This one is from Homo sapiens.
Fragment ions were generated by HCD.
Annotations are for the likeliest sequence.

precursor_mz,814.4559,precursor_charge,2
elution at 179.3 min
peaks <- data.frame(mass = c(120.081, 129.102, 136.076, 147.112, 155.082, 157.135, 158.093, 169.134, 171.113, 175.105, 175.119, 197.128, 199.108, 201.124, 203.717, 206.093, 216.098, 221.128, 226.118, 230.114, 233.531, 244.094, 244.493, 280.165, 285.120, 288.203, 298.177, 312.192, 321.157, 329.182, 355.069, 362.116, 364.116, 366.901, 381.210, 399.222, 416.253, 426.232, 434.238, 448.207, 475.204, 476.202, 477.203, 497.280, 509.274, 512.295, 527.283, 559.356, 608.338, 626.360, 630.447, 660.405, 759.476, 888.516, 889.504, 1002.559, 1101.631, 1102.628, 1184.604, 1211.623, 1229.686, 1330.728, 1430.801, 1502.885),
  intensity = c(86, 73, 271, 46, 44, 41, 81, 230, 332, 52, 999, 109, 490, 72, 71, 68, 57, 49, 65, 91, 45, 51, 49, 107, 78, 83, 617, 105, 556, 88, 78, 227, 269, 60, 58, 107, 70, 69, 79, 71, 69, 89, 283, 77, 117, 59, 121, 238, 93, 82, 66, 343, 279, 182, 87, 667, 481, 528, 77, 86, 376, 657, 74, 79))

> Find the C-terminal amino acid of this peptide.
Leucine or isoleucine (L/I).

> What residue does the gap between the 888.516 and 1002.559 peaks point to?
The peaks are 114.043 apart, matching asparagine (N) with residue mass 114.043.

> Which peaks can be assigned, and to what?
1002.559 -> y9+, 1330.728 -> y12+, 298.177 -> b3+, 1102.628 -> y10+ iso1, 199.108 -> b2+, 1101.631 -> y10+, 1229.686 -> y11+, 660.405 -> y6+, 171.113 -> a2+, 759.476 -> y7+, 559.356 -> y5+, 169.134 -> int. PV-CO, 888.516 -> y8+, 527.283 -> b5+, 509.274 -> b5-H2O+, 197.128 -> int. PV, 399.222 -> b4+, 280.165 -> b3-H2O+, 608.338 -> b6-H2O+, 230.114 -> int. TQ, 329.182 -> int. VTQ, 288.203 -> y2+, 201.124 -> int. VT, 426.232 -> int. PVTQ, 381.210 -> b4-H2O+, 216.098 -> int. NE-CO, 244.094 -> int. NE

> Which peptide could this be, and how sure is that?
TPVTQVNEVTGTLRI
Confidence: 99%

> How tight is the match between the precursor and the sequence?
The calculated m/z is 814.4543, so the error is +1.9 ppm.

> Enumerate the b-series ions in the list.
b2, b3, b4 and b5.

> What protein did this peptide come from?
Large ribosomal subunit protein mL49 (MRPL49, Q13405), residues 135 to 149.

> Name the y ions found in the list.
y2, y5, y6, y7, y8, y9, y10, y11 and y12.